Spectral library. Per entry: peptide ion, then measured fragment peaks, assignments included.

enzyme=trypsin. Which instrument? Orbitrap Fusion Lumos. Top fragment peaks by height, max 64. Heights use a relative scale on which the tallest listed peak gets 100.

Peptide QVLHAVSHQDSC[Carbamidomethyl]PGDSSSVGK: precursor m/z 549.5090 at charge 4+
172.445, 9
178.275, 100
204.134, 22 <y2>
221.084, 43
223.155, 8 <int. LH-CO>
239.095, 44
246.522, 8
251.150, 10 <int. LH>
262.794, 8
270.108, 34 <int. PGD>
276.623, 8
295.103, 26
299.061, 9
303.202, 12 <y3>
316.034, 16
322.506, 8
366.520, 10
369.123, 28
390.235, 21 <y4>
394.648, 9
401.207, 19
408.198, 9 <y9-H2O(2+)>
417.204, 62 <y9(2+)>
439.544, 34
448.875, 11
460.952, 30
477.267, 23 <y5>
500.029, 28
503.050, 9
516.024, 23
521.320, 32
529.066, 10
530.926, 15
537.280, 11
558.284, 10 <b10(2+)>
564.299, 52 <y6>
584.783, 11
592.794, 43 <b11-H2O(2+)>
601.307, 22
601.800, 37 <b11(2+)>
608.200, 9
610.314, 9
612.501, 9
625.262, 9
627.804, 12
630.337, 9
636.310, 14
658.811, 24
661.316, 9 <y7-H2O>
664.296, 21
667.817, 28
672.809, 34 <b12-H2O(2+)>
673.308, 42 <b12-NH3(2+)>
679.326, 45 <y7>
681.815, 58 <b12(2+)>
704.068, 8
736.347, 35 <y8>
815.391, 12 <y9-H2O>
833.400, 44 <y9>
884.645, 9
938.409, 10 <b18-NH3(2+)>
1051.591, 9
1569.063, 9
1594.857, 10
Conf.: firm